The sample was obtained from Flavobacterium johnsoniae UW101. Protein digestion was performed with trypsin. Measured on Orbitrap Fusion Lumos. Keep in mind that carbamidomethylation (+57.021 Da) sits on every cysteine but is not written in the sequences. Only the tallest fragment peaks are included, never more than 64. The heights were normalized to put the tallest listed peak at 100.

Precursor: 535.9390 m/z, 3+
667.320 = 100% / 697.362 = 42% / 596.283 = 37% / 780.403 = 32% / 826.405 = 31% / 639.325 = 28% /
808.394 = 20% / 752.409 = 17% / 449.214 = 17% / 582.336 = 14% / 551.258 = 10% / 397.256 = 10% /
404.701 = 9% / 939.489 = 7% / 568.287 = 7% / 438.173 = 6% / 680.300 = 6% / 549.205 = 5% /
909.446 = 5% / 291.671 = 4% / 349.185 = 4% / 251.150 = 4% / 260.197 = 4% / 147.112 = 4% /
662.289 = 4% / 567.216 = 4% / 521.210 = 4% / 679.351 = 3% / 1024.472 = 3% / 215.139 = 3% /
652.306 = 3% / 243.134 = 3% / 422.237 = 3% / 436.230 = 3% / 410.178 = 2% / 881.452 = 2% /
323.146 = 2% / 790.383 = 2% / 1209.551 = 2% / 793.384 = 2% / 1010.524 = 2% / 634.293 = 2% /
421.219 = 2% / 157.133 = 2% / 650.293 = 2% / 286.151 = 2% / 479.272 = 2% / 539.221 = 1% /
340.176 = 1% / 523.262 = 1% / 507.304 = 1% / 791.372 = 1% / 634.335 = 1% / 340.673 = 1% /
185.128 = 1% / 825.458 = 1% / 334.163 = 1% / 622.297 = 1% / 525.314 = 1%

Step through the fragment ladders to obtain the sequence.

In neutral form, the 3+ precursor at m/z 535.9390 has a mass of 1604.795 Da.

Stepping through the y ions from the C-terminus, beginning from water plus a proton (19.018):
y1 147.112: +128.094 = K
y2 260.197: +113.085 = L/I
y3 397.256: +137.059 = H
y4 525.314: +128.058 = Q
y5 582.336: +57.022 = G
y6 697.362: +115.026 = maybe D
y7 826.405: +129.043 = E
y8 939.489: +113.084 = L/I
y9 1010.524: +71.035 = A
End of the y ladder to MH+: 595.28 = a gap, not read here

b series read N-terminus first; origin at a proton (1.007):
b2 286.151: +285.144 = a gap (could be E + R, or V + W, in either order)
b3 449.214: +163.063 = Y
b4 596.283: +147.069 = F
b5 667.320: +71.037 = A
b6 780.403: +113.083 = L/I
b7 909.446: +129.043 = E
b8 1024.472: +115.026 = maybe D
b10 1209.551: +185.079 = a gap (could be A + N, or G + Q, in either order)
End of the b ladder to MH+ - H2O: 378.24 = a gap, not read here

Putting the steps together: [285.144]YFALE[115.026]GQHLK. This is not a full sequence. L is written for L/I.

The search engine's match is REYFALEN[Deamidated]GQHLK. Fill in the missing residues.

The gap of 285.144 is RE, calculated 285.144.
The gap of 115.026 is N[Deamidated], calculated 115.027.
The peptide's calculated mass is 1604.795 Da.

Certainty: confident, 99%
Fragment ions:
mz,ion
147.112,y1 +K
260.197,y2 +L
397.256,y3 +H
525.314,y4 +Q
582.336,y5 +G
291.671,y5^2
697.362,y6 +N[Deamidated]
349.185,y6^2
826.405,y7 +E
939.489,y8 +L
1010.524,y9 +A
286.151,b2 +RE
449.214,b3 +Y
596.283,b4 +F
667.320,b5 +A
334.163,b5^2
780.403,b6 +L
909.446,b7 +E
1024.472,b8 +N[Deamidated]
1209.551,b10 +GQ
507.304,y4-18
340.673,y6-17^2
808.394,y7-18
404.701,y7-18^2
650.293,b5-17
421.219,a3
568.287,a4
639.325,a5
752.409,a6
881.452,a7
157.133,internal-AL-28
185.128,internal-AL
215.139,internal-LE-28
243.134,internal-LE
251.150,internal-HL
323.146,internal-GQH
436.230,internal-GQHL
438.173,internal-N[Deamidated]GQH